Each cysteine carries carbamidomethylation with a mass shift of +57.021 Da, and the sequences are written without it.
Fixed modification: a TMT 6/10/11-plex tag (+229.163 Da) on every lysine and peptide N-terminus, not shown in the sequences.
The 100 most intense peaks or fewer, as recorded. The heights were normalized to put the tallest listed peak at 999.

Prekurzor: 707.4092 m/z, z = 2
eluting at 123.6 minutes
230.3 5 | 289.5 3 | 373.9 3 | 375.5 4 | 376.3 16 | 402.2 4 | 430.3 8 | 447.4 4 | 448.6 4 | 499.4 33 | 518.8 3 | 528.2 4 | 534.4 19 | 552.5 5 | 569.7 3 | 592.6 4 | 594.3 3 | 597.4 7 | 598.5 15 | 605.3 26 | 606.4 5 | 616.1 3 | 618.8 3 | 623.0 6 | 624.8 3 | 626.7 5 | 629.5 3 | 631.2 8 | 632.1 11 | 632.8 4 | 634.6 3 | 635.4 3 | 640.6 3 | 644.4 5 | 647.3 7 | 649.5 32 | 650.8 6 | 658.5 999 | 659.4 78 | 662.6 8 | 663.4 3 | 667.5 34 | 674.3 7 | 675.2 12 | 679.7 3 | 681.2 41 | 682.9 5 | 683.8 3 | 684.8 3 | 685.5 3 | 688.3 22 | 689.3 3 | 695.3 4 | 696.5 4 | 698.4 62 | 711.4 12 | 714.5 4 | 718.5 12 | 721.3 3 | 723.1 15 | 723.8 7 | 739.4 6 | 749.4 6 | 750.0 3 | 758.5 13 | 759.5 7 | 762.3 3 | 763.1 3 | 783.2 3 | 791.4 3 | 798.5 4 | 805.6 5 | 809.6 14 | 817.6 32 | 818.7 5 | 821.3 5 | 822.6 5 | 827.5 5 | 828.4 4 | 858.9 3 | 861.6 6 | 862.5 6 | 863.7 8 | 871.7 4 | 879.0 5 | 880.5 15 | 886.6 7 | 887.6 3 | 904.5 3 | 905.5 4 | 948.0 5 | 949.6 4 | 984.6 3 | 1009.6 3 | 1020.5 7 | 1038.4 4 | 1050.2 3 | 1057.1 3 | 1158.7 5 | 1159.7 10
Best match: SLS[+79.9663]VIASAK
Confidence: tentative
Other possibilities: S[+79.9663]LSVIASAK [tentative]
The peaks do not settle the modification site.
Protein match: Metabotropic glycine receptor (Gpr158, Q8C419)
Observed mass: 1412.804 Da
Interpreted peaks, taking the likeliest candidate:
- 605.3: y4
- 817.6: y6
- 499.4: b3-H3PO4
- 658.5: p-H3PO4^2
- 698.4: p-H2O^2
- 606.4: y4 13C
- 818.7: y6 13C

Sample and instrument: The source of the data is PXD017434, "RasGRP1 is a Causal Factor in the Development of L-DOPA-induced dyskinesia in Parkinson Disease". Sample organism: Mus musculus. The sample: material: striatum; treatment: L-DOPA; extract: phosphopeptide enrichment (Fe-NTA). The digest was prepared with trypsin. Note that the data were acquired on Orbitrap Fusion with CID fragmentation. Fragment tolerance: 0.5 m/z.